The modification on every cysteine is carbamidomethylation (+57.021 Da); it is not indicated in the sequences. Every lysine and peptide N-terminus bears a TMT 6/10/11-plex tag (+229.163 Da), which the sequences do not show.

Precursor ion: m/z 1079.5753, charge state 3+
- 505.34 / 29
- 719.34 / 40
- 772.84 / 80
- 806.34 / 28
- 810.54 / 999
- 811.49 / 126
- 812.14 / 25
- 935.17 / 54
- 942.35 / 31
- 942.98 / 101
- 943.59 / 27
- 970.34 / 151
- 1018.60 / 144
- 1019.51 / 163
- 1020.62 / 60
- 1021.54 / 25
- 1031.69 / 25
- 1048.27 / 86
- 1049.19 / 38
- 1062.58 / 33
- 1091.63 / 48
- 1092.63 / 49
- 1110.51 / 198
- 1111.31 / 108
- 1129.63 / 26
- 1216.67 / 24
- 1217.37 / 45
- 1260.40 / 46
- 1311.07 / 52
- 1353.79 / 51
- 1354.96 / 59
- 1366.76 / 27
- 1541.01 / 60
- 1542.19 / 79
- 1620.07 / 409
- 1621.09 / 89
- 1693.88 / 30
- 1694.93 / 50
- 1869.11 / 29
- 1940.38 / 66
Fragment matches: y8 at 1091.63; y10 at 1353.79; y13 at 1693.88; y16²⁺ at 1110.51; y21²⁺ at 1366.76; b3 at 505.34; b5 at 719.34; b6 at 806.34; b8 at 1018.60; b14²⁺ at 942.98; b12-H2O²⁺ at 812.14; b11²⁺ or y17-H2O³⁺ at 772.84
Proposed sequence: AFGITSPDAPKPQDFDAEEAALMK
Match confidence: probable, 90%
Runners-up: none
Calculated monoisotopic mass: 3235.7044 Da
Mass error: -0.1 ppm
Explained intensity: 21%
Backbone bonds with an ion: 7 of 23
Order not shown by the fragments: A1-G3, I4-T5, P7-D8, A9-K11, P12-D14, F15-D16, A17-K24

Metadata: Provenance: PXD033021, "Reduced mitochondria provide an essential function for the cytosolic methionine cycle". Material from Paratrimastix pyriformis was analysed. Recorded for this sample: material: cells; tmt channels: differential centrifugation subcellular fractions (LOPIT). The digest was prepared with trypsin. Run on Orbitrap Fusion, fragmented with CID. Fragments were measured at unit resolution, so match them within 0.5 m/z.